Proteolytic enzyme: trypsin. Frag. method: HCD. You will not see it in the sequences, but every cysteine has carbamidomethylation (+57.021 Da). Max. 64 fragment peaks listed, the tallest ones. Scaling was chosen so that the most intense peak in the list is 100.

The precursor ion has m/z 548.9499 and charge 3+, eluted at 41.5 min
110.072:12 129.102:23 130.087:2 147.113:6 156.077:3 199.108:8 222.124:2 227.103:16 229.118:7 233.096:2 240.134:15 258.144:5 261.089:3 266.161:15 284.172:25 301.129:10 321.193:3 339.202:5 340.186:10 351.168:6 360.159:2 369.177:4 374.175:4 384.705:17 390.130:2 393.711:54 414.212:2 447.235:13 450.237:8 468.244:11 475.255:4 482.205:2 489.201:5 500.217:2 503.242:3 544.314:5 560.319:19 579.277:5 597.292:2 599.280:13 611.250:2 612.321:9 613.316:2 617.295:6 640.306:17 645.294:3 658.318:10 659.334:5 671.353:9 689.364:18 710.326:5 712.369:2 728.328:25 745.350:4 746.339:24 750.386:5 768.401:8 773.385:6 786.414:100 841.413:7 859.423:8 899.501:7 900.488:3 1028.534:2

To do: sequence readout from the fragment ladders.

The precursor, m/z 548.9499 with charge state 3+, has neutral mass 1643.828 Da.

y series from the C-terminal end, starting value H2O + H+ (19.018):
y1 147.113: +128.095 = K
y2 284.172: +137.059 = H
y3 447.235: +163.063 = Y
y4 560.319: +113.084 = L/I
y5 689.364: +129.045 = E
y6 786.414: +97.050 = P
y7 899.501: +113.087 = L/I
y8 1028.534: +129.033 = tentatively E
End of the y ladder to MH+: 616.30 = an open gap

b series read N-terminus first; origin at a proton (1.007):
b2 258.144: +257.137 = a gap (could be E + K, or R + T, in either order)
b? 617.295: +359.151 = an open gap
b? 746.339: +129.044 = tentatively E
b? 859.423: +113.084 = L/I

Partial sequence: [257.137][359.151][129.044]LPELYHK. I and L are not distinguished.

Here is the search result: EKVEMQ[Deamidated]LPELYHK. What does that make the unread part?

257.137: EK, 257.138 by calculation
359.151: VEM, 359.151 by calculation
129.044: Q[Deamidated], 129.043 by calculation
Its calculated mass is 1643.823 Da, and the precursor gives 1643.828.

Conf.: high, 99%
Assigned peaks: 147.113 is y1 +K | 284.172 is y2 +H | 447.235 is y3 +Y | 560.319 is y4 +L | 689.364 is y5 +E | 786.414 is y6 +P | 393.711 is y6++ | 899.501 is y7 +L | 1028.534 is y8 +Q[Deamidated] | 258.144 is b2 +EK | 617.295 is b5 +VEM | 746.339 is b6 +Q[Deamidated] | 859.423 is b7 +L | 129.102 is y1-H2O | 130.087 is y1-NH3 | 266.161 is y2-H2O | 671.353 is y5-H2O | 768.401 is y6-H2O | 384.705 is y6-H2O++ | 240.134 is b2-H2O | 339.202 is b3-H2O | 340.186 is b3-NH3 | 468.244 is b4-H2O | 599.280 is b5-H2O | 728.328 is b6-H2O | 841.413 is b7-H2O | 199.108 is int. PE-CO | 227.103 is int. PE | 229.118 is int. VE | 233.096 is int. EM-CO | 261.089 is int. EM | 301.129 is int. YH | 360.159 is int. VEM | 374.175 is int. MQ[Deamidated]L | 390.130 is int. EMQ[Deamidated] | 414.212 is int. LYH | 489.201 is int. VEMQ[Deamidated] | 640.306 is int. PELYH | 110.072 is immonium H